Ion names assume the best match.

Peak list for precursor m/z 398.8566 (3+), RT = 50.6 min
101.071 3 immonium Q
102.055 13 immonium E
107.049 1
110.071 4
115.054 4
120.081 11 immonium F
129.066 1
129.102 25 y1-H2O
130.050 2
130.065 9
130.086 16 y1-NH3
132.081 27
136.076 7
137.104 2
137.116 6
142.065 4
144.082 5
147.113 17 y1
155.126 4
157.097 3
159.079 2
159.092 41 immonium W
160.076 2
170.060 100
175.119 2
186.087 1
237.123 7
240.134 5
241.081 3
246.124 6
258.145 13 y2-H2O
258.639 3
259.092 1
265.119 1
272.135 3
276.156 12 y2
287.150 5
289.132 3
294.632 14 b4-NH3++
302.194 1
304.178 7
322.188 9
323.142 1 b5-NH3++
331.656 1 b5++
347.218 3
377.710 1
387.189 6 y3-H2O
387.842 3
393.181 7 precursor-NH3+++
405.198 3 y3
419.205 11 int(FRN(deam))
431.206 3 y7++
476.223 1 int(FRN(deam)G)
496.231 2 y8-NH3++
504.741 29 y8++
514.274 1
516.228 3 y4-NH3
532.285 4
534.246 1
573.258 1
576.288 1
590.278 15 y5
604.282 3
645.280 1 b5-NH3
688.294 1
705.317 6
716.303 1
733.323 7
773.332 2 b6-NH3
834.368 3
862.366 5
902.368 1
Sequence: WFRN(deam)GQEEK
Confidence in the match: 0.99
Molecular formula: C53H75N15O17
Calculated mass: 1193.5465 Da
Explained intensity: 47%
Observed mass: 1193.548 Da
Order not shown by the fragments: R3-N4

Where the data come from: Sampled organism(s): Homo sapiens. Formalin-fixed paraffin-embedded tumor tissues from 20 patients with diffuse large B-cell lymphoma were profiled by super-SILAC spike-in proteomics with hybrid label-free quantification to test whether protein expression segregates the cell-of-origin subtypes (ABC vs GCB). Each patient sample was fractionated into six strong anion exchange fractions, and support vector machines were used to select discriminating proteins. For digestion, trypsin was used. Fragmentation was done with HCD.